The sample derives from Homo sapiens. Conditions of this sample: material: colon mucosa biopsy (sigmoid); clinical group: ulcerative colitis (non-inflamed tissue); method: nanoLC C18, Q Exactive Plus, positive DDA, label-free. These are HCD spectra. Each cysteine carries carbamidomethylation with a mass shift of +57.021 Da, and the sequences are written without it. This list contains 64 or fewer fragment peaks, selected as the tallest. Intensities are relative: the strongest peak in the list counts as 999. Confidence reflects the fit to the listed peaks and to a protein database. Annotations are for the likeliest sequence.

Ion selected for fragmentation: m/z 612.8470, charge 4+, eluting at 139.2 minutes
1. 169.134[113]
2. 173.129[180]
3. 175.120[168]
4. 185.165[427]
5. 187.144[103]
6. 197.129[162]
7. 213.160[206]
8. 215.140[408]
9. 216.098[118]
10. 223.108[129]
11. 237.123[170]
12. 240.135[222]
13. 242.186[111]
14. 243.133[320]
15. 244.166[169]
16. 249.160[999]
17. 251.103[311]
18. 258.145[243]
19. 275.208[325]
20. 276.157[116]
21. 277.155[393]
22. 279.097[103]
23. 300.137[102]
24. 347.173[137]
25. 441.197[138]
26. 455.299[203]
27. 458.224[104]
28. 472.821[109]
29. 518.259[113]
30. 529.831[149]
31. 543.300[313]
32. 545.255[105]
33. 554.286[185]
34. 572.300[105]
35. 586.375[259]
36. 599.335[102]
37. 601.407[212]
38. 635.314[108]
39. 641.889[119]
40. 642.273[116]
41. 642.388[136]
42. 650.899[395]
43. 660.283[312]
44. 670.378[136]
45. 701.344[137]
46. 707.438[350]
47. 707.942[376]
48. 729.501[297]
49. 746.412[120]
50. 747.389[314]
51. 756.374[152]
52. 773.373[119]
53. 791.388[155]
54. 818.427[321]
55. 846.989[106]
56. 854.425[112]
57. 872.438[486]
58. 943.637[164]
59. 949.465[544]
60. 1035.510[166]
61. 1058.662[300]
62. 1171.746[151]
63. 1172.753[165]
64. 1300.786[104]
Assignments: 185.17 a2, 213.16 b2, 275.21 y2, 455.30 internal KNLV, 458.22 internal KEEA, 518.26 b9++, 529.83 y9++, 586.38 y10++, 599.34 b5, 601.41 y5, 641.89 y11-H2O++, 642.39 y11-NH3++, 650.90 y11++, 670.38 b6, 707.44 y12++, 707.94 y12++ isotope, 729.50 y6, 854.43 b8-H2O, 872.44 b8, 943.64 y8, 1035.51 b9, 1058.66 y9, 1171.75 y10, 1172.75 y10 isotope, 1300.79 y11
Top hit: VLKEEASDYLELDTIKNLVKK - secure
Monoisotopic mass: 2447.3523 Da
Precursor mass error: +2.7 ppm
Explained intensity: 40%
Cleavages seen: 12 of 20
Source protein: Endoplasmin (HSP90B1, P14625)
Position in protein: 250-270
Precursor neutral mass: 2447.359 Da